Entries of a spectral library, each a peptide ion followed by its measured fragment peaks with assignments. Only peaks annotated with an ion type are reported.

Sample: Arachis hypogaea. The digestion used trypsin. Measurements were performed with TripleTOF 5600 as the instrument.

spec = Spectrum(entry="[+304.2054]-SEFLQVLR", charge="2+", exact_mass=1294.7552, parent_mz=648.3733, ms2=[(158.093,2,"y(1)-NH3"),(175.120,11,"y(1)"),(271.181,3,"y(2)-NH3"),(288.208,3,"y(2)"),(305.212,3,"cleaved tag"),(392.245,3,"b(1)"),(521.280,3,"b(2)"),(628.413,4,"y(5)"),(639.392,2,"p-H2O++"),(668.351,3,"b(3)"),(775.481,6,"y(6)"),(781.441,2,"b(4)"),(904.528,4,"y(7)"),(909.505,5,"b(5)"),(991.549,27,"b(6)-NH3"),(1008.556,3,"b(6)"),(1295.756,100,"p")])
Reliability: 99%

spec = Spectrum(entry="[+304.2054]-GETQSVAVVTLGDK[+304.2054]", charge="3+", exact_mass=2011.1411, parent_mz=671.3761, ms2=[(305.214,48,"cleaved tag"),(451.318,100,"y(1)"),(491.267,20,"b(2)"),(566.350,39,"y(2)"),(623.357,71,"y(3)"),(736.453,24,"y(4)"),(789.412,59,"b(5)-H2O"),(837.487,18,"y(5)"),(888.479,39,"b(6)-H2O"),(906.481,48,"b(6)"),(977.516,96,"b(7)"),(1076.594,23,"b(8)")])
Reliability: 99%

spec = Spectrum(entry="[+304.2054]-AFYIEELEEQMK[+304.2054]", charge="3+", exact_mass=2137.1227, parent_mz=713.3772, ms2=[(136.078,72,"Imm-Y"),(376.250,64,"b(1)"),(420.237,24,"y(4)++"),(451.311,86,"y(1)"),(523.315,93,"b(2)"),(582.349,53,"y(2)"),(658.385,38,"a(3)"),(686.375,100,"b(3)"),(799.458,26,"b(4)"),(839.449,17,"y(4)"),(928.512,28,"b(5)"),(1057.539,36,"b(6)"),(1170.623,19,"b(7)")])
Reliability: 99%